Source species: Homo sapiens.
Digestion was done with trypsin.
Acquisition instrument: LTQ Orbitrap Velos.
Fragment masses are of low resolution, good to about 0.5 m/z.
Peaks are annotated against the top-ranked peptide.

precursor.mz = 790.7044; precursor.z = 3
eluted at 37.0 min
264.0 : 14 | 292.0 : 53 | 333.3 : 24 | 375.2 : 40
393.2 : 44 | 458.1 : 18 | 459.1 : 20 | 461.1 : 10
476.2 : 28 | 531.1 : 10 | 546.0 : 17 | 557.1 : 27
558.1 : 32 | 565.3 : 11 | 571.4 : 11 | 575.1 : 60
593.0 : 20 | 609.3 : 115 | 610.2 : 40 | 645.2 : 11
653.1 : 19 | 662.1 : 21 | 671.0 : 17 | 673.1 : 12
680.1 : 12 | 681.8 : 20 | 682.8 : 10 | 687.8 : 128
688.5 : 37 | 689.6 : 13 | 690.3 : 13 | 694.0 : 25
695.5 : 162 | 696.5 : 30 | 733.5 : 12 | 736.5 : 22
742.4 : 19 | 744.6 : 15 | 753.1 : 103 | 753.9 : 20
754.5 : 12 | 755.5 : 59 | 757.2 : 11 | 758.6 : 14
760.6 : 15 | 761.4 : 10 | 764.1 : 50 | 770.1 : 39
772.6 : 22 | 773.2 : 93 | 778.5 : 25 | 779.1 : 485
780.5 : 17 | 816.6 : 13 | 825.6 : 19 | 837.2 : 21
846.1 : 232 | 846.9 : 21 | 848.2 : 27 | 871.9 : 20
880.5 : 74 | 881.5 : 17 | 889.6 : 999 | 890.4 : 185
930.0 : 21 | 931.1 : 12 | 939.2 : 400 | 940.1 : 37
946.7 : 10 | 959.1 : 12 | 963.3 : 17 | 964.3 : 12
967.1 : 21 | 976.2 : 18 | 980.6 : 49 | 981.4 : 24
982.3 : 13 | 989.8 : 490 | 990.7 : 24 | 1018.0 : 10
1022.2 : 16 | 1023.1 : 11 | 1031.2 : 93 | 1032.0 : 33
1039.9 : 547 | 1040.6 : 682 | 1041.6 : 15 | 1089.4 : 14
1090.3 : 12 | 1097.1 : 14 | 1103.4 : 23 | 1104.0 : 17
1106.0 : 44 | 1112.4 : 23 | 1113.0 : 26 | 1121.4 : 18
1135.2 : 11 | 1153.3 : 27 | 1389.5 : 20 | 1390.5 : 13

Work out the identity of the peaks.
y3 +GEK 333.3
y6 +VQK 688.5
y10(2+) 609.3
y12(2+) +GD 695.5
y14(2+) +WD 846.1
y15(2+) +S 889.6
y16(2+) +V 939.2
y17(2+) +T 989.8
y18(2+) +T 1039.9
b2 +C(cam)M 292.0
b3 +T 393.2
b10 1153.3
y18-18(2+) 1031.2
y18-18(3+) 687.8
b3-18 375.2
b4-18 476.2
b5-18 575.1
y13(2+) or b13-18(2+) 753.1
y6 13C 689.6

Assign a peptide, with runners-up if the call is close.
C(cam)MTTVSWDGDKLQC(cam)VQKGEK (0.99)

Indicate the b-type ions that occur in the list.
b2, b3 and b10.

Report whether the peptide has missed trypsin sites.
2 in total, after K11 and K17.

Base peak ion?
The signal at m/z 889.6 corresponds to y15(2+), namely the last 15 residues (SWDGDKLQCVQKGEK), charge 2+.